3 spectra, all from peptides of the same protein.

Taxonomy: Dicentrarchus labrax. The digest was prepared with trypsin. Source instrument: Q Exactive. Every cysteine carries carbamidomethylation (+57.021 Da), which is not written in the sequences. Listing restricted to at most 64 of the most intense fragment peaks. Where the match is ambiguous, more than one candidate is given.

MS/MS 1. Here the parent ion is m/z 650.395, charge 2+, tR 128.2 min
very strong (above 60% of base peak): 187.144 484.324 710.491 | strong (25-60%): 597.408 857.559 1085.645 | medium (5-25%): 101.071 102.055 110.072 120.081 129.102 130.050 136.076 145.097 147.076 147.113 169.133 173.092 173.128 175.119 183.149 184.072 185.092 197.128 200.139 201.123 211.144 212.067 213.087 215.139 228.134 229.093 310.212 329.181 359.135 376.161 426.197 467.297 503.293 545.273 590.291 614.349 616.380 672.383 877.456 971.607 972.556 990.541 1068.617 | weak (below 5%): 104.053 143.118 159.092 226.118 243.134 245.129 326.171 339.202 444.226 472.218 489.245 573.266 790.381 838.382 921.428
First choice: TINNFLLPLVR (99%)
Assigned peaks: 175.119 y1; 484.324 y4; 597.408 y5; 710.491 y6; 857.559 y7; 971.607 y8; 1085.645 y9; 215.139 b2; 329.181 b3; 590.291 b5; 467.297 y4-NH3; 1068.617 y9-NH3; 197.128 b2-H2O; 426.197 b4-NH3; 573.266 b5-NH3; 187.144 a2; 183.149 internal-LP-CO; 200.139 internal-IN-CO; 211.144 internal-LP; 228.134 internal-IN; 229.093 internal-NN; 310.212 internal-PLV; 376.161 internal-NNF; 489.245 internal-INNF; 120.081 imm. F

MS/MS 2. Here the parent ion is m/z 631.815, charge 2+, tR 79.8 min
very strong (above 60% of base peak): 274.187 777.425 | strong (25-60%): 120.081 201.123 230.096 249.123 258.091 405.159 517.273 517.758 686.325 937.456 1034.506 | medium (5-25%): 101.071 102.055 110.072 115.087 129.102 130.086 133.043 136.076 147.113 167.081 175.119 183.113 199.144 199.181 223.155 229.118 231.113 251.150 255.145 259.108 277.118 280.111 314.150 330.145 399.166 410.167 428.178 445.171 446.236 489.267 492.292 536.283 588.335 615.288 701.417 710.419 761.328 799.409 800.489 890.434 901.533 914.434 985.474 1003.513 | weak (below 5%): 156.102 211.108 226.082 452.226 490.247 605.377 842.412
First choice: EVPCFIAGDVR (99%)
Assigned peaks: 175.119 y1; 274.187 y2; 446.236 y4; 517.273 y5; 777.425 y7; 937.456 y8; 1034.506 y9; 517.758 y9(2+); 229.118 b2; 211.108 b2-H2O; 102.055 a1; 201.123 a2; 230.096 internal-PC-CO; 258.091 internal-PC; 405.159 internal-PCF; 120.081 imm. F; 133.043 imm. C(cam)
Apparently also in the isolation window: EFADIAYNYR (2+), giving 277.118 b2; 452.226 y3; 615.288 y4; 686.325 y5; 799.409 y6; 914.434 y7; 985.474 y8

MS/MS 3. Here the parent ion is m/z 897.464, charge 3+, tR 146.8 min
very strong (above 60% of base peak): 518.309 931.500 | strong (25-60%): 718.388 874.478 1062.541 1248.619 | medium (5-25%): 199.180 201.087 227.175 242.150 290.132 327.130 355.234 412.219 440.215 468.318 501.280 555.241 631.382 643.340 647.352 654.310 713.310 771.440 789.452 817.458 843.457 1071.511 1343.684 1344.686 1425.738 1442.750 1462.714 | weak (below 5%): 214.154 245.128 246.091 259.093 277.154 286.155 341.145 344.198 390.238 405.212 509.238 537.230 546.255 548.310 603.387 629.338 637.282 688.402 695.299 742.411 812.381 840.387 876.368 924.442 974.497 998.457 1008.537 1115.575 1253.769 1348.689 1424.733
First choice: LLQLYGTPDNIDVWMGGVAEPFVR (99%)
Assigned peaks: 518.309 y4; 647.352 y5; 718.388 y6; 817.458 y7; 874.478 y8; 931.500 y9; 1062.541 y10; 1248.619 y11; 1462.714 y13; 227.175 b2; 355.234 b3; 468.318 b4; 631.382 b5; 688.402 b6; 789.452 b7; 1115.575 b10; 1343.684 b12; 1442.750 b13; 501.280 y4-NH3; 629.338 y5-H2O; 771.440 b7-H2O; 1424.733 b13-H2O; 1425.738 b13-NH3; 199.180 a2; 603.387 a5; 201.087 internal-AE; 214.154 internal-LQ-CO; 242.150 internal-LQ; 245.128 internal-PF; 246.091 internal-MGG; 277.154 internal-LY; 286.155 internal-VW; 327.130 internal-PDN; 344.198 internal-PFV; 405.212 internal-QLY; 440.215 internal-PDNI; 555.241 internal-PDNID; 654.310 internal-PDNIDV; 1344.686 b12 13C

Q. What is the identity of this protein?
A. Myeloid-specific peroxidase (mpx, A0A8C4GX97).

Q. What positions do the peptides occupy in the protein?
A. TINNFLLPLVR (188-198), EVPCFIAGDVR (380-390), LLQLYGTPDNIDVWMGGVAEPFVR (616-639).

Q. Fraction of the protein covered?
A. That is 46 of 900 residues, so 5%.